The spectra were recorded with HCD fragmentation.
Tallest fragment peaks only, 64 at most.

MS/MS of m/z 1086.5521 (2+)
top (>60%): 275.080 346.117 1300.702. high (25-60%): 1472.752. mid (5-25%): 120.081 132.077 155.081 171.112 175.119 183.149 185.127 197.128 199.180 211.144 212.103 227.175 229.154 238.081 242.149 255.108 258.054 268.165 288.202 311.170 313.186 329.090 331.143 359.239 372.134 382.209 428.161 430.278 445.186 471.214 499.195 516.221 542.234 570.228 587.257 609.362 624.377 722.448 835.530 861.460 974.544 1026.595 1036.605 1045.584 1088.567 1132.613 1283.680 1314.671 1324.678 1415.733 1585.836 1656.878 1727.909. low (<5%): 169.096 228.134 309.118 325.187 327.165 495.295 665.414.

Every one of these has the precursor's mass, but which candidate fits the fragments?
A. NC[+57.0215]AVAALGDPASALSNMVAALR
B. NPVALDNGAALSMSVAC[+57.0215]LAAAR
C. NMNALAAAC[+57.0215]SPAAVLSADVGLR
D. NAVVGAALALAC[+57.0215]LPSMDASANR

A; NC[+57.0215]AVAALGDPASALSNMVAALR. b and y ions with a match: 19 for A, 5 for B, 3 for C and 1 for D.

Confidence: confident
Explained peaks:
1300.70	y13
346.12	b3
275.08	b2
1472.75	y15
175.12	y1
445.19	b4
185.13	AL internal
516.22	b5
587.26	b6
1585.84	y16
242.15	AVA internal
1727.91	y18
570.23	b6-NH3
861.46	y8
1656.88	y17
331.14	C[+57.0215]AV internal
499.20	b5-NH3
430.28	y4
1132.61	y11
1415.73	y14
329.09	b3-NH3
1045.58	y10
974.54	y9
359.24	y3
288.20	y2
313.19	AVAA internal
171.11	AV internal
1283.68	y13-NH3
428.16	b4-NH3
258.05	b2-NH3
169.10	PA internal
327.17	PASA internal